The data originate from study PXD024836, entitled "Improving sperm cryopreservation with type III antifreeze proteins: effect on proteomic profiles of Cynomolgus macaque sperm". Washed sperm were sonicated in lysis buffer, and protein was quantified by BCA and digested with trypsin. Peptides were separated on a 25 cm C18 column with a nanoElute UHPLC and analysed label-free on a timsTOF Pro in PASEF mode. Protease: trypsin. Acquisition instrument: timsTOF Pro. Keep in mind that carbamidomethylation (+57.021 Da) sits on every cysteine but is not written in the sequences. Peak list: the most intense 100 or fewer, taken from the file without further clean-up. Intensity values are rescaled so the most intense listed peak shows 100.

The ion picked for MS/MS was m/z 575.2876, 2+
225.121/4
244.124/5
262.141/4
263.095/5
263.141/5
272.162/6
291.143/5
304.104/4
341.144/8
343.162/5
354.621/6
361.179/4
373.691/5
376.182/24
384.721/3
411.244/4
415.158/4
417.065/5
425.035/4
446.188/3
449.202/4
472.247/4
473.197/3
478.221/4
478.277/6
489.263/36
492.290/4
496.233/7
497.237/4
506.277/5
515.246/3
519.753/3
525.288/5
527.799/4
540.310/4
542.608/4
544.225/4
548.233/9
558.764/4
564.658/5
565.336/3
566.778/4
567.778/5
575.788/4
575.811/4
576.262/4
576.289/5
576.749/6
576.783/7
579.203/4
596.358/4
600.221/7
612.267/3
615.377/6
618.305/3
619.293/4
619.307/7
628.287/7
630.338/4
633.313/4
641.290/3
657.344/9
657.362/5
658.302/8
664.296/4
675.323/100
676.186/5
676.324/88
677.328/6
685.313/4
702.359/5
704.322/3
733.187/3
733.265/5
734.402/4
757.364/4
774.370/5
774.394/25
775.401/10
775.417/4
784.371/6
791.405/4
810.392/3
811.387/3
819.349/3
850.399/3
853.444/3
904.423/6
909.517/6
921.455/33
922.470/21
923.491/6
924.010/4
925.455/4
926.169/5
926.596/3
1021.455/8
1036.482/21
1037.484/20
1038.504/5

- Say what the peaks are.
  489.26 (y4), 618.31 (y5 +E), 675.32 (y6 +G), 921.46 (y8 +FV), 1036.48 (y9 +D), 376.18 (b3 +IDF), 774.39 (b7), 244.12 (y2-H2O), 658.30 (y6-NH3), 757.36 (y7-NH3), 904.42 (y8-NH3), 566.78 (p-NH3++), 676.32 (y6 isotope), 677.33 (y6 2nd isotope), 775.40 (b7 isotope), 1037.48 (y9 isotope)

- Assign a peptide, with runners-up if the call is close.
  IDFVGELNDK
Conf.: 99%

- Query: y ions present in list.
  y4, y5, y6, y8 and y9.

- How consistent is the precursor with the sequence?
  The calculated value is m/z 575.2930, and the resulting error is -9.3 ppm.

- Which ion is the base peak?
  m/z 675.323 is due to y6, that is, the last 6 residues (GELNDK), charge 1+.